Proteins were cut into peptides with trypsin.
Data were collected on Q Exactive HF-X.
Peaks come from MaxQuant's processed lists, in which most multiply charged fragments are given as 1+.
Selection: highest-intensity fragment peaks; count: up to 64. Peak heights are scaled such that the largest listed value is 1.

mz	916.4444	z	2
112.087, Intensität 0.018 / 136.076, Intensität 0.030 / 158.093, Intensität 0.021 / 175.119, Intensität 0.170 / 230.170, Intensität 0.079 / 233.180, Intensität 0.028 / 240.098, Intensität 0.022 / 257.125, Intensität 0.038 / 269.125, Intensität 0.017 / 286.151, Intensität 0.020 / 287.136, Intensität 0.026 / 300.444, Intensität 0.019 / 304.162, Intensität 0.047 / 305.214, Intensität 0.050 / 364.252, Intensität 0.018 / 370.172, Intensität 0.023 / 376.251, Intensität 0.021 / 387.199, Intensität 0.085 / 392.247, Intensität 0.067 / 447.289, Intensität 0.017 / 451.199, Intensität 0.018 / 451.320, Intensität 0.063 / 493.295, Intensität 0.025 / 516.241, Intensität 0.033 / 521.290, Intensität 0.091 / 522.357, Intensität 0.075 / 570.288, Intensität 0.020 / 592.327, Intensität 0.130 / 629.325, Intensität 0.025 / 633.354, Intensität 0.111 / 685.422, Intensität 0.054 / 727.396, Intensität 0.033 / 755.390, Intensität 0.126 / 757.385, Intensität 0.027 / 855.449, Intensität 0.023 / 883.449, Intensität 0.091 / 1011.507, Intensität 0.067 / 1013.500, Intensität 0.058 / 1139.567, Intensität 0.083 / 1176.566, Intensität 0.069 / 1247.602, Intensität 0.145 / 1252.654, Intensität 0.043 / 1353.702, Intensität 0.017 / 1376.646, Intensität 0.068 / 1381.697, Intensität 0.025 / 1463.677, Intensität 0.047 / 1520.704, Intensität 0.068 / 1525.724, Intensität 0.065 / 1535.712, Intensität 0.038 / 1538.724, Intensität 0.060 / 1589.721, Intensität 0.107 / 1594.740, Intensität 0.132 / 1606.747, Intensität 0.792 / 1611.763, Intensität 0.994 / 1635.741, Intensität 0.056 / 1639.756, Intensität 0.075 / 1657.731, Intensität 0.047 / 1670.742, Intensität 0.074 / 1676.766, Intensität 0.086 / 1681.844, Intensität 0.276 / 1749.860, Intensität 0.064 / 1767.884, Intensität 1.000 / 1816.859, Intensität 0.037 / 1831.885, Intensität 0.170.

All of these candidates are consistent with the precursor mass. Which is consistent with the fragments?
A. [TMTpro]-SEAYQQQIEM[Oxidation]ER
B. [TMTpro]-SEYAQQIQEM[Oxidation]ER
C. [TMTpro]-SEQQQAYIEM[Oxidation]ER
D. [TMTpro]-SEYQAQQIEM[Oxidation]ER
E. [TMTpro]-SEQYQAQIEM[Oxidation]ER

Which one? A, [TMTpro]-SEAYQQQIEM[Oxidation]ER.

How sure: high, 99%
Ions assigned: [(175.119, "y1 +R"), (304.162, "y2 +E"), (451.199, "y3 +M[Oxidation]"), (392.247, "b1 +[TMTpro]-S"), (521.290, "b2 +E"), (592.327, "b3 +A"), (755.390, "b4 +Y"), (883.449, "b5 +Q"), (1011.507, "b6 +Q"), (1139.567, "b7 +Q"), (1252.654, "b8 +I"), (1381.697, "b9 +E"), (158.093, "y1-17"), (286.151, "y2-18"), (287.136, "y2-17"), (387.199, "y3-64"), (516.241, "y4-64"), (629.325, "y5-64"), (757.385, "y6-64"), (1013.500, "y8-64"), (1176.566, "y9-64"), (1247.602, "y10-64"), (1376.646, "y11-64"), (1639.756, "b11-18"), (364.252, "a1"), (493.295, "a2"), (727.396, "a4"), (855.449, "a5"), (1353.702, "a9"), (1831.885, "parent"), (112.087, "imm(R-17)"), (136.076, "imm(Y)"), (305.214, "tag ion")]